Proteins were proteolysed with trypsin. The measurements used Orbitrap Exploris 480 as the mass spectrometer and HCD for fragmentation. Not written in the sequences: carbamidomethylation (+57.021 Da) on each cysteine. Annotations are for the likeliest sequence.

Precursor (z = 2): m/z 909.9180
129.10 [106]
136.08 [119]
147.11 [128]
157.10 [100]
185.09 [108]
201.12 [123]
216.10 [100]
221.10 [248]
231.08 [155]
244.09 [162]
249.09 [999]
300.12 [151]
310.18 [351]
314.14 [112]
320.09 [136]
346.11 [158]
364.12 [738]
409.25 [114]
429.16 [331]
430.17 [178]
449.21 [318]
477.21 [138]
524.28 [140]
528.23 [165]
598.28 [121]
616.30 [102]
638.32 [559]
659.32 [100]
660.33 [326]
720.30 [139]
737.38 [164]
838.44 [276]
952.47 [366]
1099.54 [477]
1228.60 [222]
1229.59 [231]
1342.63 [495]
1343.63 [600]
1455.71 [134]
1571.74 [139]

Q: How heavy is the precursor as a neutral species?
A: 1817.821 Da, from (m/z − 1.00728) × 2.

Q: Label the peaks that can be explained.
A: y1 +K at 147.11, y2 +Y at 310.18, y3 +V at 409.25, y4 +D at 524.28, y5 +N at 638.32, y6 +V at 737.38, y7 +T at 838.44, y8 +N at 952.47, y9 +F at 1099.54, y10 +E at 1228.60, y11 +N at 1342.63, y12 +I at 1455.71, b2 +M[+15.9949]T at 249.09, b3 +D at 364.12, b4 +I at 477.21, y1-H2O at 129.10, b2-CH4SO at 185.09, b2-H2O at 231.08, b3-CH4SO at 300.12, b3-H2O at 346.11, a2 at 221.10, a4 at 449.21, internal TV at 201.12, internal NT at 216.10, internal NE at 244.09, immonium Y at 136.08, y11 13C at 1343.63

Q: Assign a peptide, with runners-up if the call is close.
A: M[+15.9949]TDINEFNTVNDVYK
ID confidence: 99%
Not ruled out: nothing close

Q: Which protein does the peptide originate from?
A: 2-iminobutanoate/2-iminopropanoate deaminase (rida, Q6AXL2), residues 82 to 96.

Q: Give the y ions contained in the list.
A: y1, y2, y3, y4, y5, y6, y7, y8, y9, y10, y11 and y12.